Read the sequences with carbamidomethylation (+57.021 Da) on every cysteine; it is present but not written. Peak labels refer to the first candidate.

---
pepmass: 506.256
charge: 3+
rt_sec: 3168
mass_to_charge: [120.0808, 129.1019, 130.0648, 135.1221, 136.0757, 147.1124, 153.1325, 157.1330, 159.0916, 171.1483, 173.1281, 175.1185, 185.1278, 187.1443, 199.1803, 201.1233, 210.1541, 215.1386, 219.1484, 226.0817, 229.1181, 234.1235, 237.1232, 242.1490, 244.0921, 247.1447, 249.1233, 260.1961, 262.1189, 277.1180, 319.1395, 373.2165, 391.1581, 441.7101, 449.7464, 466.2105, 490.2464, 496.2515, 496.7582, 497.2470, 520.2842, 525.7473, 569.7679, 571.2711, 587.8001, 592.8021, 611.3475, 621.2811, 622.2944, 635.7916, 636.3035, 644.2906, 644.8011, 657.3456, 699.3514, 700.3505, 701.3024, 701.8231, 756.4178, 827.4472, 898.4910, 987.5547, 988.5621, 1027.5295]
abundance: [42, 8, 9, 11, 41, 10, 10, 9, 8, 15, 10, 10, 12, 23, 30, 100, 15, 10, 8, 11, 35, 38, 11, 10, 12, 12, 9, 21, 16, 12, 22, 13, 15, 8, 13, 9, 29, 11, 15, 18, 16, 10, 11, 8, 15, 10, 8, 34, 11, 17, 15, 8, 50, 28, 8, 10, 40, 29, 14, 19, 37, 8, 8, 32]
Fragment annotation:
m/z 153.1325: y1
m/z 210.1541: y2
m/z 373.2165: y3
m/z 520.2842: y4
m/z 657.3456: y5
m/z 756.4178: y6
m/z 827.4472: y7
m/z 898.4910: y8
m/z 449.7464: y8^2
m/z 1027.5295: y9
m/z 587.8001: y10^2
m/z 229.1181: b2
m/z 135.1221: y1-H2O
m/z 636.3035: y11-NH3^2
m/z 201.1233: a2
m/z 226.0817: int. EN-H2O
m/z 234.1235: int. NF-CO
m/z 242.1490: int. AAV
m/z 244.0921: int. EN
m/z 249.1233: int. FE-CO
m/z 262.1189: int. NF
m/z 277.1180: int. FE
m/z 391.1581: int. ENF
m/z 120.0808: Imm-F
m/z 136.0757: Imm-Y
Leading candidate: VENFEAAVHFYGK[+6.0201]
Conf.: 0.99
PTMs: a heavy SILAC label on K13
Monoisotopic mass: 1515.7454 Da
Share of listed intensity explained: 50%
Protein: Small glutamine-rich tetratricopeptide repeat-containing protein alpha (SGTA, O43765)
Protein positions: 104-116
Species: Homo sapiens
Order not fixed by the main ion series: V1-E2

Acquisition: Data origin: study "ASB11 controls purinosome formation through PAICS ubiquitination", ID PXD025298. The biological material was derived from Homo sapiens. The study asks how the E3 ligase adaptor ASB11 controls purinosome formation through ubiquitination of the purine synthesis enzyme PAICS. Cells overexpressing ASB11 (heavy SILAC) or an empty vector (light SILAC) were treated with MG132 and mixed, and ubiquitinated peptides were enriched to map ASB11 substrates. Sample details: material: kidney cells; treatment: proteasome inhibitor MG132; dose: 1 mM; time: 16 hours; medium: SILAC DMEM with 10% dialyzed fetal bovine serum; extract: K-ε-GG ubiquitin remnant peptide enrichment; method: SILAC (heavy Arg10/Lys6 vs light), Orbitrap Elite; silac mix: ASB11 overexpression (heavy) vs empty vector (light). Digested with trypsin. Spectra were acquired by HCD fragmentation.